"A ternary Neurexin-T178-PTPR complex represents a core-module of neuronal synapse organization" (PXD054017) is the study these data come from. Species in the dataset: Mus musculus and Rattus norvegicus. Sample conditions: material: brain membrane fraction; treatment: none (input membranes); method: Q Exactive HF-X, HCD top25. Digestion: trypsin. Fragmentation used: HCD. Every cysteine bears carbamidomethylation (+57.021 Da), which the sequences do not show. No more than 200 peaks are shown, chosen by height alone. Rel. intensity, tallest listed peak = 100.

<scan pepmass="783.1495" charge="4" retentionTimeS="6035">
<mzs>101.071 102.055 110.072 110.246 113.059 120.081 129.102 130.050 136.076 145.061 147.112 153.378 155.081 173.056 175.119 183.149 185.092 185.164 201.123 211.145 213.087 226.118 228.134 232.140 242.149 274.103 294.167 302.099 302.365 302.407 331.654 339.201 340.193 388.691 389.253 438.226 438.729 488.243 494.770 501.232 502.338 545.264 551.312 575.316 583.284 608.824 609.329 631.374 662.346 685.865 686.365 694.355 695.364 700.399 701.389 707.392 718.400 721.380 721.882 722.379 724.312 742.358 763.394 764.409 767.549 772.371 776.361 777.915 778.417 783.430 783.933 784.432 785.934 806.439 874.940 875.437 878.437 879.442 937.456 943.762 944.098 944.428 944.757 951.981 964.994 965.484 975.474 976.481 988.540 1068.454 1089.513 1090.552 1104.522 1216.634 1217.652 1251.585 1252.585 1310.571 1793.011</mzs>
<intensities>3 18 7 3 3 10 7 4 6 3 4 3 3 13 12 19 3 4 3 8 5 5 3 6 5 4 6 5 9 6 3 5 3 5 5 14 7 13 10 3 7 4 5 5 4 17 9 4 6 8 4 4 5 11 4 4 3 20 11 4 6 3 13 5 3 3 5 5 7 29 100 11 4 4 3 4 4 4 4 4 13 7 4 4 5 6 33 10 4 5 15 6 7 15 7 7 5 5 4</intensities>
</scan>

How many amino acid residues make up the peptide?
30 amino acid residues.

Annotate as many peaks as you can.
175.119 -> y1 +R; 232.140 -> y2 +G; 575.316 -> y5 +TEI; 662.346 -> y6 +S; 763.394 -> y7 +T; 878.437 -> y8 +D; 975.474 -> y9 +P; 488.243 -> y9^2; 1089.513 -> y10 +N; 545.264 -> y10^2; 294.167 -> b2 +HR; 388.691 -> b7^2; 438.226 -> b8^2 +V; 988.540 -> b9 +L; 494.770 -> b9^2; 551.312 -> b10^2 +I; 1216.634 -> b11 +D; 608.824 -> b11^2; 685.865 -> b13^2 +PG; 721.380 -> b14^2 +A; 777.915 -> b15^2 +L; 155.081 -> internal PG; 185.092 -> internal DP-28; 213.087 -> internal DP; 226.118 -> internal PGA; 228.134 -> internal IN; 242.149 -> internal GAL; 339.201 -> internal PGAL; 101.071 -> Imm-Q; 102.055 -> Imm-E; 110.072 -> Imm-H; 438.729 -> b8^2 isotope; 609.329 -> b11^2 isotope; 686.365 -> b13^2 isotope; 721.882 -> b14^2 isotope; 722.379 -> b14^2 2nd isotope; 764.409 -> y7 isotope; 778.417 -> b15^2 isotope; 879.442 -> y8 isotope; 976.481 -> y9 isotope; 1217.652 -> b11 isotope

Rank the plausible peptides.
* HRPGAQEVLIDPGALTTNGINPDTSTEIGR (probable, 90%)

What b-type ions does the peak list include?
b2, b7, b8, b9, b10, b11, b13, b14 and b15.

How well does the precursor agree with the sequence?
Using the theoretical m/z of 783.1535, one obtains an error of -5.2 ppm.

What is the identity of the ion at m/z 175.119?
The signal at m/z 175.119 corresponds to y1, namely the last residue (R), charge 1+.